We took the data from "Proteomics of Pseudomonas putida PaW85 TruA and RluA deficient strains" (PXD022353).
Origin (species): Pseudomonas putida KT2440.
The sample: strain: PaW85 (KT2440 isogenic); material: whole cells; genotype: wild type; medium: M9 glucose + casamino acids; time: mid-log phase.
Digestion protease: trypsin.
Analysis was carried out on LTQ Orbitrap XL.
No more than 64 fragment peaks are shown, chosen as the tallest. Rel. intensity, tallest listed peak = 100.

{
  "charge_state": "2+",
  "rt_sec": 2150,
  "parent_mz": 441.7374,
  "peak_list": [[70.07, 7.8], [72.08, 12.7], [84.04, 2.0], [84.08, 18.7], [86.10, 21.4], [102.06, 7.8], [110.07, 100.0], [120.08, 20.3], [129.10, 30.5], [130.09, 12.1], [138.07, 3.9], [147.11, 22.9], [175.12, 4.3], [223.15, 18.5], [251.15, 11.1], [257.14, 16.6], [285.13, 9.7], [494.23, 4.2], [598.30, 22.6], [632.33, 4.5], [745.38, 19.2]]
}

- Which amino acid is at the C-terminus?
  K = lysine.

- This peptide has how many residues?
  A total of 7 residues.

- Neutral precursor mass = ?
  It comes to 881.460 Da, via (m/z − 1.00728) × 2.

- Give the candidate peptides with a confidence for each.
  HIENIEK, probability 0.95

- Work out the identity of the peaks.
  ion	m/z
E-H2O immonium	84.04
K-NH3 immonium	84.08
L/I immonium	86.10
E immonium	102.06
H immonium	110.07
y1-H2O	129.10
y1-NH3	130.09
y1	147.11
a2	223.15
b2	251.15
b4	494.23
y5	632.33

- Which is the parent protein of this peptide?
  LysR family transcriptional regulator (C1S65_00045, A0AAD0L506), residues 36 to 42.

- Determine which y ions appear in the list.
  y1 and y5.